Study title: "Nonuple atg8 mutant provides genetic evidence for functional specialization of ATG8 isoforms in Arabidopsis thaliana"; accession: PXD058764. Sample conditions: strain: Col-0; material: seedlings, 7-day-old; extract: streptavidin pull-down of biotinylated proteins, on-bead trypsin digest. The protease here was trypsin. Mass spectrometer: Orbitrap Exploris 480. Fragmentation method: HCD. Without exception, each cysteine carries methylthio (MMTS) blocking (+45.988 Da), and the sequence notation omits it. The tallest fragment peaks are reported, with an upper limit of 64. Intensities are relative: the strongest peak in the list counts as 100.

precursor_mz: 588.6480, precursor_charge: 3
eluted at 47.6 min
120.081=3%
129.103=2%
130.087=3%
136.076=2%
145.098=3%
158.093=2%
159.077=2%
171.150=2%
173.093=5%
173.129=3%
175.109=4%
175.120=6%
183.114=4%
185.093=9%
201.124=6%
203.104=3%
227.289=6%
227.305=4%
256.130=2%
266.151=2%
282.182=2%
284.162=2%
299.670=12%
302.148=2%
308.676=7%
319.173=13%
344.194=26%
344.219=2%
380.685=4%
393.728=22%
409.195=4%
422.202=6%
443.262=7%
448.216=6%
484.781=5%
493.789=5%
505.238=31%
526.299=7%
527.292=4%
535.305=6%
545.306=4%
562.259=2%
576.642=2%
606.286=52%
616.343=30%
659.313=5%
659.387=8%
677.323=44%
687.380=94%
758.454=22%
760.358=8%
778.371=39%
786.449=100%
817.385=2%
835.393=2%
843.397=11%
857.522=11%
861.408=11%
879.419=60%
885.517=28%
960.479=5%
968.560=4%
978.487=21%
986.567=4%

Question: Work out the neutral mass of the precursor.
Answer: The value is 1762.922 Da, the product of (m/z − 1.00728) and 3.

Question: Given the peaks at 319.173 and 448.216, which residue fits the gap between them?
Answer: A difference of 129.043 is observed; it matches glutamate (E), residue mass 129.043.

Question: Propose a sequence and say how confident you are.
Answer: RSTVTAAVVTTATGEGSR (very strong, 99%)

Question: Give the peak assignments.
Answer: 175.12 = y1, 319.17 = y3, 448.22 = y4, 505.24 = y5, 606.29 = y6, 677.32 = y7, 778.37 = y8, 879.42 = y9, 978.49 = y10, 545.31 = b5, 616.34 = b6, 308.68 = b6++, 687.38 = b7, 344.19 = b7++, 786.45 = b8, 393.73 = b8++, 885.52 = b9, 443.26 = b9++, 986.57 = b10, 493.79 = b10++, 158.09 = y1-NH3, 302.15 = y3-NH3, 659.31 = y7-H2O, 760.36 = y8-H2O, 380.69 = y8-H2O++, 861.41 = y9-H2O, 960.48 = y10-H2O, 527.29 = b5-H2O, 299.67 = b6-H2O++, 968.56 = b10-H2O, 484.78 = b10-H2O++, 535.31 = b11-H2O++, 659.39 = a7, 758.45 = a8, 857.52 = a9, 145.10 = internal TA-CO, 159.08 = internal TG, 173.09 = internal TA, 173.13 = internal TV-CO, 175.11 = internal TT-CO, 183.11 = internal TV-H2O, 185.09 = internal TT-H2O, 201.12 = internal TV, 203.10 = internal TT

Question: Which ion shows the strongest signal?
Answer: The m/z 786.449 peak is b8, meaning the first 8 residues (RSTVTAAV), charge 1+.

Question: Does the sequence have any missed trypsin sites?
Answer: 1 skipped, after R1.

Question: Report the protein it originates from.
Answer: Putative DNA-binding protein At1g48610 (At1g48610, Q94AD1), residues 101 to 118 (other genes whose proteins hold it: 1).

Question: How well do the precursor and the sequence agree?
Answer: With a calculated m/z of 588.6464, the error comes to +2.7 ppm.